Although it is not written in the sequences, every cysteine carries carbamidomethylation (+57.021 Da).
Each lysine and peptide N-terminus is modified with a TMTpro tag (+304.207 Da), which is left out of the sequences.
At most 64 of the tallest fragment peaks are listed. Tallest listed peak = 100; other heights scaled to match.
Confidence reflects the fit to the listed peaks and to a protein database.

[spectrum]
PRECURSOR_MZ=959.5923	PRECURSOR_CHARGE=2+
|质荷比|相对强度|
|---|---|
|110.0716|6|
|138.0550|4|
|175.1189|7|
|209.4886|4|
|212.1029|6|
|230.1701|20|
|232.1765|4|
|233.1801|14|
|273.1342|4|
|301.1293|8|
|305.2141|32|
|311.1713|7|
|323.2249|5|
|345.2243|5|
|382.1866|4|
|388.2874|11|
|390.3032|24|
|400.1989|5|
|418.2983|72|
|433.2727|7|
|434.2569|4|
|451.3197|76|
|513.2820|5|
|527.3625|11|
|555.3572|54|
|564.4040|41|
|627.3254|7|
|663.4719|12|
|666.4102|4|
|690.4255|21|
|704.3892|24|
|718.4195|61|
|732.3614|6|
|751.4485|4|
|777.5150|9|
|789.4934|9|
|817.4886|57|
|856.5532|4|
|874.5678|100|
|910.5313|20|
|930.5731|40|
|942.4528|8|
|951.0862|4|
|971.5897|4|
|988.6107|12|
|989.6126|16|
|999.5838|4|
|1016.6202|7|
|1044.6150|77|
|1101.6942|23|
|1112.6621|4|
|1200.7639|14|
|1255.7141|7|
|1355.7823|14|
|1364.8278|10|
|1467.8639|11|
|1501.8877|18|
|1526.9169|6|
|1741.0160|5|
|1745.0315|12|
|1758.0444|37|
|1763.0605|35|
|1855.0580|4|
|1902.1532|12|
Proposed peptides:
  IHYVLNPNVIK | confident
Modifications: only the fixed ones; Elemental formula: C78[13C]14H150N18[15N]4O21; Monoisotopic mass: 1917.1697 Da; Matched intensity: 70%; Bond coverage: 10 of 10; From protein: Alpha-2-macroglobulin (LOC103057914, A0A9F5J5F3); Protein's organism: Python bivittatus; Residues whose order the peaks leave open: none
Assigned peaks: 451.32 (y1); 564.40 (y2); 663.47 (y3); 777.52 (y4); 874.57 (y5); 988.61 (y6); 1101.69 (y7); 1200.76 (y8); 418.30 (b1); 555.36 (b2); 718.42 (b3); 817.49 (b4); 930.57 (b5); 1044.62 (b6); 1255.71 (b8); 1467.86 (b10); 971.59 (y6-NH3); 390.30 (a1); 527.36 (a2); 690.43 (a3); 789.49 (a4); 1016.62 (a6); 951.09 (p-NH3^2); 212.10 (internal NP); 273.13 (internal HY-CO); 301.13 (internal HY); 311.17 (internal PNV); 400.20 (internal HYV); 513.28 (internal HYVL); 110.07 (immonium H); 305.21 (intact tag)

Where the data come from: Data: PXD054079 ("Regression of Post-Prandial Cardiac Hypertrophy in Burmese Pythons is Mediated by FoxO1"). The sample is from Python bivittatus. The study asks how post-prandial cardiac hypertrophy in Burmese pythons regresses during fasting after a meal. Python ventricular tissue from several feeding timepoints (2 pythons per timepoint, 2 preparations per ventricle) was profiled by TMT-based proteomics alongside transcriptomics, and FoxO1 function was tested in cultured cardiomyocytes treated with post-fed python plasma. The sample was digested using trypsin. The instrument was Q Exactive HF-X. Fragment m/z values are singly charged equivalents where a charge could be assigned, and as recorded otherwise.